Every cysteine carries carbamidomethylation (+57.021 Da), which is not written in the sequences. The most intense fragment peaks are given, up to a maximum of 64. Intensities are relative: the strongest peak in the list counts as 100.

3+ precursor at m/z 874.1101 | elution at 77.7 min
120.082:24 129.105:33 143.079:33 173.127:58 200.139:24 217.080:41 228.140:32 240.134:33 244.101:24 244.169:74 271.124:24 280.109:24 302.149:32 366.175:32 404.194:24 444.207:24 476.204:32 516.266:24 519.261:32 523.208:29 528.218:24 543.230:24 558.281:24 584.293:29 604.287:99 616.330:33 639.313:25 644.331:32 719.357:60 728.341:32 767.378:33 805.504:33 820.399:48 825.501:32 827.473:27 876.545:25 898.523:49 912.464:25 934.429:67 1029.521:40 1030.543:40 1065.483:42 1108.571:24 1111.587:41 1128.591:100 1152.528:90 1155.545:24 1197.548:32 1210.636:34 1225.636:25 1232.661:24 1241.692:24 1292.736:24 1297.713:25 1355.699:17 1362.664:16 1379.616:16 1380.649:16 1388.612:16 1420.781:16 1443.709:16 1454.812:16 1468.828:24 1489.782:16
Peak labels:
244.169: y2
404.194: y3
719.357: y6
820.399: y7
934.429: y8
1065.483: y9
1152.528: y10
644.331: b6
1029.521: b10
1128.591: b11
1241.692: b12
1355.699: b13
1468.828: b14
173.127: a2
616.330: a6
444.207: int(ITDN)
120.082: F immonium
Putative IDs:
1. SITDNIEKAGVINLSMNTPAFCKP (0.99)
Modified residues: only the fixed ones
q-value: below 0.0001
Observed mass: 2619.308 Da

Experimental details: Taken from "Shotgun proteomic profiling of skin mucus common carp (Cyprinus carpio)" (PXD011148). Organism(s): Cyprinus carpio. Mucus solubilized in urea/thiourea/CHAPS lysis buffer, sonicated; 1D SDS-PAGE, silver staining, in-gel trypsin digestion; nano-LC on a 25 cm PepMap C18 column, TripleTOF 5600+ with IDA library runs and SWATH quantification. Sample conditions: material: skin mucus; treatment: non-exposed control; group: non-exposed control. The digest was prepared with trypsin. The data come from TripleTOF 5600.